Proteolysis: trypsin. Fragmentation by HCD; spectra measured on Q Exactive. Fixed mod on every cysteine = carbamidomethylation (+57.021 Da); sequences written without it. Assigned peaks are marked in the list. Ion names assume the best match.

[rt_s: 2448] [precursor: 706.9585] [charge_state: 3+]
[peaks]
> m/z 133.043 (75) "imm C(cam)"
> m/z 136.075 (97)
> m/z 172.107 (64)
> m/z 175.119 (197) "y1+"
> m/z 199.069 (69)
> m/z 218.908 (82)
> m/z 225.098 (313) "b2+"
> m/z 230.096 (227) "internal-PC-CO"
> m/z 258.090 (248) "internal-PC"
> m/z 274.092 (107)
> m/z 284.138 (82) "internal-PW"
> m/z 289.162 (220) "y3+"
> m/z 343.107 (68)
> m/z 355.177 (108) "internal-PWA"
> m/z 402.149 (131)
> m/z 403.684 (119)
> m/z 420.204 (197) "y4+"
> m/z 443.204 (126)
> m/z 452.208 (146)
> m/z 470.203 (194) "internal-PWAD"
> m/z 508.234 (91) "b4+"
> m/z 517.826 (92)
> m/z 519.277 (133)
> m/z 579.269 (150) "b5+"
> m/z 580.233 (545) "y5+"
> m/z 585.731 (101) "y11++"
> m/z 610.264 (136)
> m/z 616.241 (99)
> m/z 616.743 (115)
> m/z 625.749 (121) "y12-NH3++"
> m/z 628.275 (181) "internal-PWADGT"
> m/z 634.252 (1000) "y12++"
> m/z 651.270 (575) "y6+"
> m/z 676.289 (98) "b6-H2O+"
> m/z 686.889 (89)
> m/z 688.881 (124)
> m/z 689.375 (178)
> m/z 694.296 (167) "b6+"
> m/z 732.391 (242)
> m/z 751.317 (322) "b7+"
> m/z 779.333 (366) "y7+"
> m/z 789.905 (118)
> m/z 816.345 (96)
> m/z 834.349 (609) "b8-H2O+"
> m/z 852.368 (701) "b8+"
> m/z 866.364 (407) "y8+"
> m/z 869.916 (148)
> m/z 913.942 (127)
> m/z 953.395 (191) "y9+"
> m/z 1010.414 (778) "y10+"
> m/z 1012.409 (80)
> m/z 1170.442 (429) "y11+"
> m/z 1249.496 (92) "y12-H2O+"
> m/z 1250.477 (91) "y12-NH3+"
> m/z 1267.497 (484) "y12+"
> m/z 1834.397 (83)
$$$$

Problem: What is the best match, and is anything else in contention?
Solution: HSPWADGTPCGSSQACMGGR (prob. 0.99)

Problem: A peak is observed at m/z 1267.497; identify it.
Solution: The annotation at m/z 1267.497 is y12+, which stands for the last 12 residues (PCGSSQACMGGR), charge 1+.

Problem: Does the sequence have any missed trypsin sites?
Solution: Zero missed sites.